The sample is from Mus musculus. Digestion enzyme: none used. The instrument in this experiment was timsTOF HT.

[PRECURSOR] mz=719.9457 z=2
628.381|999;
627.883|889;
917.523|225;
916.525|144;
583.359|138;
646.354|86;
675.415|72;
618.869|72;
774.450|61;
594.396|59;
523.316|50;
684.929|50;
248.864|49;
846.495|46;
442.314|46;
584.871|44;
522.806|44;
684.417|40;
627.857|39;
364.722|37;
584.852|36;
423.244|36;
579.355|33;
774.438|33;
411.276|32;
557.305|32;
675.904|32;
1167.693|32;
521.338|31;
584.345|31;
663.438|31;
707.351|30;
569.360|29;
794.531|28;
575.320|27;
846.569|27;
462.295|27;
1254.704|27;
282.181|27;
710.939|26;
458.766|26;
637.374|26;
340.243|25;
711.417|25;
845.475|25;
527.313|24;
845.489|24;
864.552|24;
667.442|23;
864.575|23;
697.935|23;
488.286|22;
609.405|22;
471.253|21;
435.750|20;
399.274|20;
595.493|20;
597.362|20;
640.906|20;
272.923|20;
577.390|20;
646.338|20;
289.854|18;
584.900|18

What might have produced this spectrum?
{"AIPIKAAKASREIA": "99%"}

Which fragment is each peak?
y4+ at 488.286, y5+ +S at 575.320, y6+ +A at 646.354, y7+ +K at 774.450, y8+ +A at 845.489, y8++ at 423.244, y9+ +A at 916.525, y9++ at 458.766, y10++ +K at 522.806, y11++ +I at 579.355, y12++ +P at 627.883, y13++ +I at 684.417, b3+ +AIP at 282.181, b6+ +IKA at 594.396, b9+ +AKA at 864.575, b12++ +SRE at 618.869, b13++ +I at 675.415, y4-NH3+ at 471.253, y5-H2O+ at 557.305, y13-NH3++ at 675.904, b9-H2O+ at 846.569, precursor-H2O++ at 710.939, precursor-NH3++ at 711.417, internal KAAK at 399.274, y12++ isotope at 628.381

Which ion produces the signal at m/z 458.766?
Ion: y9++. m/z: 458.766. Corresponds to the last 9 residues (AAKASREIA), charge 2+.